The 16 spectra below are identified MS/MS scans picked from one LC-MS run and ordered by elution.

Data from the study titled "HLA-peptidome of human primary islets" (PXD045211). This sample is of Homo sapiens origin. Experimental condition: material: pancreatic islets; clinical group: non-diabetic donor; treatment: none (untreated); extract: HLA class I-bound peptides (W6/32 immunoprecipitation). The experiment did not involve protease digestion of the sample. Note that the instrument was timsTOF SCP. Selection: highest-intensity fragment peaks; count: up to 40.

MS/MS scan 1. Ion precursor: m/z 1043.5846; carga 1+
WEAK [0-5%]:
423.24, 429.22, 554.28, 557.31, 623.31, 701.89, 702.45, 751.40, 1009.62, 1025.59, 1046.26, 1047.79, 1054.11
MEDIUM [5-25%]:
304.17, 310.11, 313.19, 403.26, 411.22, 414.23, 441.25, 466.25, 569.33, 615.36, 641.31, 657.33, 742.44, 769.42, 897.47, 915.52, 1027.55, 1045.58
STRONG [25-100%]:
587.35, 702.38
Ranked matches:
- LLDDPSKQK (confidence 99%)
Intensity explained: 60%
Backbone bonds with an ion: 6 of 8
Observed mass: 1042.577 Da
Explained peaks:
313.19  int PSK
403.26  y3
554.28  b5
569.33  y5-H2O
587.35  y5
623.31  b6-H2O
641.31  b6
702.38  y6
751.40  b7-H2O
769.42  b7
897.47  b8

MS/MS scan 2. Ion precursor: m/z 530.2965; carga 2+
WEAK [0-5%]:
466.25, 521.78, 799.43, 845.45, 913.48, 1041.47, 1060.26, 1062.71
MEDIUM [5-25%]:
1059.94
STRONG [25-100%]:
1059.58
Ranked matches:
- TIDERAINK (confidence 90%)
Intensity explained: 89%
Backbone bonds with an ion: 3 of 8
Observed mass: 1058.578 Da
Explained peaks:
521.78  p-NH3^2
799.43  b7
845.45  y7
913.48  b8
1059.58  p

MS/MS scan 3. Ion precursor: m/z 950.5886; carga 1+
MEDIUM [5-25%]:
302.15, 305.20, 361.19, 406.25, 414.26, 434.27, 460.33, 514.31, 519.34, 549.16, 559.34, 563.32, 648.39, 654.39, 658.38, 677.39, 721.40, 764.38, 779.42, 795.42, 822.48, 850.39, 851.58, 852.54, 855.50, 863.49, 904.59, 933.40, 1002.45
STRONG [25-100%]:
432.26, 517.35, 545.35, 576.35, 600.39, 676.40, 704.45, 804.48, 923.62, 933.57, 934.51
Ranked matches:
- VFKGIMKK (confidence 99%)
Intensity explained: 59%
Backbone bonds with an ion: 6 of 7
Organism: Homo sapiens
Observed mass: 949.581 Da
Explained peaks:
302.15  int GIM
406.25  y3
414.26  b4-H2O
432.26  b4
517.35  a5
519.34  y4
545.35  b5
559.34  y5-NH3
576.35  y5
648.39  a6
658.38  b6-H2O
676.40  b6
677.39  b6 13C
704.45  y6
804.48  b7
933.57  p-NH3

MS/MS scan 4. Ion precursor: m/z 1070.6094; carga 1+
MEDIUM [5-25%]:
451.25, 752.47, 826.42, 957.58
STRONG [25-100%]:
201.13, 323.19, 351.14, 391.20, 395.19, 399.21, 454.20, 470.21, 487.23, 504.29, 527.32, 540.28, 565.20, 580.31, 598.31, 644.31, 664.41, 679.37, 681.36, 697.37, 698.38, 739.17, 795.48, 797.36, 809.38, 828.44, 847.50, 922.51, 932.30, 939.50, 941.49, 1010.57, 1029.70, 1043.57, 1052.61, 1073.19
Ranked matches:
- FQHGKVEII (confidence 99%)
Intensity explained: 30%
Backbone bonds with an ion: 6 of 8
Observed mass: 1069.602 Da
Explained peaks:
323.19  int HGK
470.21  b4
598.31  b5
679.37  b6-H2O
697.37  b6
795.48  y7
809.38  b7-NH3
826.42  b7
939.50  b8

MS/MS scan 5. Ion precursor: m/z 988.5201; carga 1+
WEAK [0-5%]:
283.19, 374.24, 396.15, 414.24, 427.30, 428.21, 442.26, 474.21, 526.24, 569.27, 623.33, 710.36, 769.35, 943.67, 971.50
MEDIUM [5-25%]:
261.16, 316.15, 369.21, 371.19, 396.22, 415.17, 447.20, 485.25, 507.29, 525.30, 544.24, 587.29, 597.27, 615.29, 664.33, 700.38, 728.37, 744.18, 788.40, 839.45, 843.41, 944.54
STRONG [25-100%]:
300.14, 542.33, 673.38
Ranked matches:
- SIDMPAINK (confidence 99%)
Intensity explained: 76%
Backbone bonds with an ion: 6 of 8
Organism: Homo sapiens
Observed mass: 987.513 Da
Explained peaks:
261.16  y2
300.14  int MPA
316.15  b3
374.24  y3
396.22  int PAIN
415.17  int DMPA
447.20  b4
525.30  y5-NH3
526.24  b5-H2O
542.33  y5
544.24  b5
587.29  a6
597.27  b6-H2O
615.29  b6
673.38  y6
700.38  a7
710.36  b7-H2O
728.37  b7
788.40  y7
971.50  p-NH3

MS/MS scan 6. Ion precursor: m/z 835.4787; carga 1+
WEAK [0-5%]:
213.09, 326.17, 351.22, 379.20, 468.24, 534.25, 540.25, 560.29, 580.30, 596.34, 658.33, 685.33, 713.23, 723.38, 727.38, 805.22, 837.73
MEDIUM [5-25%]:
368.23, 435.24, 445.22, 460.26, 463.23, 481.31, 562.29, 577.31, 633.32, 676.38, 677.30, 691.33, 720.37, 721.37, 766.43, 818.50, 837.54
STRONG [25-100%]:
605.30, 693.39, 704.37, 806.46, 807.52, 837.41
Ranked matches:
- AAPDLHVL (confidence 99%)
Intensity explained: 56%
Backbone bonds with an ion: 6 of 7
Organism: Homo sapiens
Observed mass: 834.471 Da
Explained peaks:
213.09  int PD
326.17  int PDL
368.23  y3
463.23  int PDLH
468.24  b5
481.31  y4
562.29  int PDLHV
577.31  a6
596.34  y5
605.30  b6
676.38  a7
693.39  y6
704.37  b7

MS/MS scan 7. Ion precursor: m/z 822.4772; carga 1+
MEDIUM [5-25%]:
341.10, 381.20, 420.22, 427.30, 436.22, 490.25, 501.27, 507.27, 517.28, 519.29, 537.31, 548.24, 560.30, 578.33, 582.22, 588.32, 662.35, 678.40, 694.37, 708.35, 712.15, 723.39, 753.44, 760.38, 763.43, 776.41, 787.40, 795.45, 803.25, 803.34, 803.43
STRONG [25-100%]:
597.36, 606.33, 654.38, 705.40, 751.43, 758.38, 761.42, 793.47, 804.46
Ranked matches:
- APGPPSVVV (confidence 98%)
Intensity explained: 53%
Backbone bonds with an ion: 6 of 8
Organism: Homo sapiens
Observed mass: 821.470 Da
Explained peaks:
420.22  b5
436.22  int PGPPS
578.33  a7
588.32  b7-H2O
597.36  y6
606.33  b7
654.38  y7
705.40  b8
751.43  y8
804.46  p-H2O

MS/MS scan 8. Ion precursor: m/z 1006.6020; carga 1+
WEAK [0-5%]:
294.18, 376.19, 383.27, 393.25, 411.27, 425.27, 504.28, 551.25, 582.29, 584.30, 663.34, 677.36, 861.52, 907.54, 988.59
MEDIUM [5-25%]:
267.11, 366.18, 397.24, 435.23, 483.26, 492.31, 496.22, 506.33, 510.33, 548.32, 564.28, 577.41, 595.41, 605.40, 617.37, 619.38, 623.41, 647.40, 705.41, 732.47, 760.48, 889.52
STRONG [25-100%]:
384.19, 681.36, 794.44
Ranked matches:
- VILPTVHEV (confidence 99%)
Intensity explained: 77%
Backbone bonds with an ion: 8 of 8
Organism: Homo sapiens
Observed mass: 1005.595 Da
Explained peaks:
267.11  int HE
366.18  y3-H2O
384.19  y3
425.27  int ILPT
435.23  int PTVH
483.26  y4
506.33  b5-H2O
564.28  int PTVHE
584.30  y5
595.41  a6
605.40  b6-H2O
623.41  b6
663.34  y6-H2O
681.36  y6
732.47  a7
760.48  b7
794.44  y7
861.52  a8
889.52  b8
907.54  y8
988.59  p-H2O

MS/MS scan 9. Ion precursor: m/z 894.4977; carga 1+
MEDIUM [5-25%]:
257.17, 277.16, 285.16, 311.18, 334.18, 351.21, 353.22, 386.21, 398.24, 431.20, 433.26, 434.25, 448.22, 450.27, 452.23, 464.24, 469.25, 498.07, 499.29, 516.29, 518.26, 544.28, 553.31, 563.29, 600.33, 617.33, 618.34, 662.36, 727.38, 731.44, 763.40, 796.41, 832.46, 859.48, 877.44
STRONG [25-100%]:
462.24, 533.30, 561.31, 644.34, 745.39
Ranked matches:
- YLGQVTTI (confidence 90%)
- YLGQVTLT (confidence 5%)
Intensity explained: 64%
Backbone bonds with an ion: 7 of 7
Organism: Homo sapiens
Observed mass: 893.490 Da
Explained peaks for the leading candidate:
277.16  b2
285.16  int GQV
334.18  b3
386.21  int GQVT
398.24  int LGQV
433.26  y4
434.25  a4
462.24  b4
533.30  a5
544.28  b5-NH3
561.31  b5
600.33  y6-H2O
618.34  y6
644.34  b6-H2O
662.36  b6
731.44  y7
745.39  b7-H2O
763.40  b7

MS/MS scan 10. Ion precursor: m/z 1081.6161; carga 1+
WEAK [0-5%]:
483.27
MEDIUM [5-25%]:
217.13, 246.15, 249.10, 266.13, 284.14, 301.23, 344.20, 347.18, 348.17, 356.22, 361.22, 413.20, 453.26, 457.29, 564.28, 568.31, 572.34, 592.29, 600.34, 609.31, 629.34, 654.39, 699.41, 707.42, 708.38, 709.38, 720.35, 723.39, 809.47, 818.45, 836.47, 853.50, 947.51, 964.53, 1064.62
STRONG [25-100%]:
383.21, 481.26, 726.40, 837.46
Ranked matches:
- LLEPFVHQV (confidence 99%)
Intensity explained: 64%
Backbone bonds with an ion: 6 of 8
Organism: Homo sapiens
Observed mass: 1080.609 Da
Explained peaks:
246.15  y2
266.13  int HQ
344.20  int PFV
356.22  b3
383.21  y3
481.26  int PFVH
572.34  a5
600.34  b5
609.31  int PFVHQ
629.34  y5
699.41  b6
709.38  y6-NH3
726.40  y6
818.45  b7-H2O
836.47  b7
947.51  b8-NH3
964.53  b8

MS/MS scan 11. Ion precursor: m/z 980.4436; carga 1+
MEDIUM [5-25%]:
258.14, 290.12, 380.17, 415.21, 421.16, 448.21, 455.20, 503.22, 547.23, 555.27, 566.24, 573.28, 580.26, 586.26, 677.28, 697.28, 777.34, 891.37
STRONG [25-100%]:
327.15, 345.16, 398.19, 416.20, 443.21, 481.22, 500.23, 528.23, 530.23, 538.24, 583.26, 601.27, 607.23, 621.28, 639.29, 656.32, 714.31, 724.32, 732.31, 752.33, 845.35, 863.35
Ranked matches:
- GQAWGTMMV (confidence 99%)
Intensity explained: 59%
Backbone bonds with an ion: 6 of 8
Organism: Homo sapiens
Observed mass: 979.436 Da
Explained peaks:
327.15  int WGT-H2O
345.16  int WGT
380.17  y3
415.21  a4
416.20  int AWGT
421.16  int GTMM
443.21  b4
481.22  y4
500.23  b5
538.24  y5
573.28  a6
583.26  b6-H2O
601.27  b6
714.31  b7-H2O
724.32  y6
732.31  b7
777.34  y7-H2O
845.35  b8-H2O
863.35  b8

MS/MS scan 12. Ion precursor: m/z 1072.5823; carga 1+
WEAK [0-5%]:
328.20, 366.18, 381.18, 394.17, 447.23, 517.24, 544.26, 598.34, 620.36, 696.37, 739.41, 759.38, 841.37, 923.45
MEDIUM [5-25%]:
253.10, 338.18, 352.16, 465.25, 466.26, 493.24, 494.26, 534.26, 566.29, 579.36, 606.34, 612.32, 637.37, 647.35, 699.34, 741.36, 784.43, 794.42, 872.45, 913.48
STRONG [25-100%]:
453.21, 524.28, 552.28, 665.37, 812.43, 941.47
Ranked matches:
- SLHDVLFEL (confidence 99%)
Intensity explained: 78%
Backbone bonds with an ion: 7 of 8
Organism: Homo sapiens
Observed mass: 1071.575 Da
Explained peaks:
338.18  b3
352.16  int HDV
366.18  int LHD
453.21  b4
465.25  int LHDV
524.28  a5
534.26  b5-H2O
552.28  b5
620.36  y5
637.37  a6
647.35  b6-H2O
665.37  b6
784.43  a7
794.42  b7-H2O
812.43  b7
872.45  y7
913.48  a8
923.45  b8-H2O
941.47  b8

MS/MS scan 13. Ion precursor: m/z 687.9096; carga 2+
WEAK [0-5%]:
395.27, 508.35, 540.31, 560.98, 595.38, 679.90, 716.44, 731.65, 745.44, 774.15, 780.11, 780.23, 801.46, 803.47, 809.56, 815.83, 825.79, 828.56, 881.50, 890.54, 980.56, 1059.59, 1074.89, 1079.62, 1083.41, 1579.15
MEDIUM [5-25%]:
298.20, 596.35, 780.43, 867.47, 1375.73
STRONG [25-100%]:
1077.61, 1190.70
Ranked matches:
- ALLPLSPYLM(+15.99)LK (confidence 90%)
Intensity explained: 76%
Backbone bonds with an ion: 5 of 11
Organism: Homo sapiens
Observed mass: 1373.805 Da
Explained peaks:
298.20  b3
395.27  b4
508.35  b5
595.38  b6
716.44  y6-CH4SO
780.43  y6
803.47  y7-CH4SO
867.47  y7
980.56  y8
1059.59  y9-H2O
1077.61  y9
1190.70  y10

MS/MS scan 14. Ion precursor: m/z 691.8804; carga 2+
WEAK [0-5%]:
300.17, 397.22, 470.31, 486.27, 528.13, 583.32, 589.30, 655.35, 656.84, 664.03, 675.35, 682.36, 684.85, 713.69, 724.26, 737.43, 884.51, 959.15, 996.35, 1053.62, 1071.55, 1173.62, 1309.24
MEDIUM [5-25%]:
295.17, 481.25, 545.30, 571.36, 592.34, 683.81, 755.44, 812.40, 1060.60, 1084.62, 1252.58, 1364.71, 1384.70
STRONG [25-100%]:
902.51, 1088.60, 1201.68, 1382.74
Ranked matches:
- RLLSTPSFWLY (confidence 99%)
Intensity explained: 76%
Backbone bonds with an ion: 6 of 10
Organism: Homo sapiens
Observed mass: 1381.746 Da
Explained peaks:
295.17  y2
300.17  int WL
470.31  b4
481.25  y3
571.36  b5
592.34  b10-H2O^2
737.43  b7-H2O
755.44  b7
812.40  y6
884.51  b8-H2O
902.51  b8
1060.60  a9
1071.55  b9-NH3
1088.60  b9
1201.68  b10
1382.74  p

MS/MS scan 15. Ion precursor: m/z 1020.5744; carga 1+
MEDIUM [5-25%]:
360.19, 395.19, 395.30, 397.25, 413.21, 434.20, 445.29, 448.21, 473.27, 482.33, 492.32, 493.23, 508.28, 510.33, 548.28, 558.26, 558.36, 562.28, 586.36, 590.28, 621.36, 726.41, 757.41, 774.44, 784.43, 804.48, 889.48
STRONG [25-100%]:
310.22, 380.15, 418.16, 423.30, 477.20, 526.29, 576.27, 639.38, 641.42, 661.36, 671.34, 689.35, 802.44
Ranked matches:
- SEYPVILSI (confidence 99%)
Intensity explained: 68%
Backbone bonds with an ion: 7 of 8
Organism: Homo sapiens
Observed mass: 1019.567 Da
Explained peaks:
310.22  int PVI
360.19  int YPV
380.15  b3
423.30  int PVIL
473.27  int YPVI
477.20  b4
510.33  int PVILS
548.28  a5
558.26  b5-H2O
576.27  b5
641.42  y6
661.36  a6
671.34  b6-H2O
689.35  b6
774.44  a7
784.43  b7-H2O
802.44  b7
804.48  y7
889.48  b8

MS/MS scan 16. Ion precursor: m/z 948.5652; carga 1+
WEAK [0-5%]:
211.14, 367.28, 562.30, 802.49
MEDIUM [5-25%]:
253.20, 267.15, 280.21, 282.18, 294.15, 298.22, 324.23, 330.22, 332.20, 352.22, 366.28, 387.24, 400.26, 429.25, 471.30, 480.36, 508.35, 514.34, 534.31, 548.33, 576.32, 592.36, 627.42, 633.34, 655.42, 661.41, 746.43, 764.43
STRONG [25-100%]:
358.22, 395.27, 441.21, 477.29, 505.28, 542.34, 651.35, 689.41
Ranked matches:
- ALLPIFFGA (confidence 99%)
Intensity explained: 58%
Backbone bonds with an ion: 6 of 8
Organism: Homo sapiens
Observed mass: 947.558 Da
Explained peaks:
294.15  y3
298.22  b3
324.23  int LLP
358.22  int PIF
367.28  a4
395.27  b4
441.21  y4
471.30  int LPIF
480.36  a5
505.28  int PIFF
508.35  b5
562.30  int PIFFG
627.42  a6
651.35  y6
655.42  b6
764.43  y7
802.49  b7